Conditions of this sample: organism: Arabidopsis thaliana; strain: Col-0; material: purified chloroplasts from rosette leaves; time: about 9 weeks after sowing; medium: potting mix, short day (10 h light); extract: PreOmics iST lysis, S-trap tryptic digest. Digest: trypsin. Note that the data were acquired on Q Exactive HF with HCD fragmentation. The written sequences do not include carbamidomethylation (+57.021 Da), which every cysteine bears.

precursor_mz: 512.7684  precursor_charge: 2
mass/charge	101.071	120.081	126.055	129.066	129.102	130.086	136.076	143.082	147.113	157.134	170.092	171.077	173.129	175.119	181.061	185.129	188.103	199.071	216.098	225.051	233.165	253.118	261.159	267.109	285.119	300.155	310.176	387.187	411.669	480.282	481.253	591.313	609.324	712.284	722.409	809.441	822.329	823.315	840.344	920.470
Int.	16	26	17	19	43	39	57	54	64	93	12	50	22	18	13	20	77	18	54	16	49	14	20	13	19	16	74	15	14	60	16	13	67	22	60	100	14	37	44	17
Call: NTSLEGLYK, near certain
Modified residues: none; Explained intensity: 55%; Neutral mass: 1023.522 Da; Stretches of unproven order: N1-T2, G6-L7
Peaks accounted for: 129.102 -> y1-18; 130.086 -> y1-17; 136.076 -> immonium Y; 147.113 -> y1; 188.103 -> a2; 199.071 -> b2-17; 216.098 -> b2; 285.119 -> b3-18; 300.155 -> int(LEG); 310.176 -> y2; 387.187 -> int(SLEG); 480.282 -> y4; 591.313 -> y5-18; 609.324 -> y5; 722.409 -> y6; 809.441 -> y7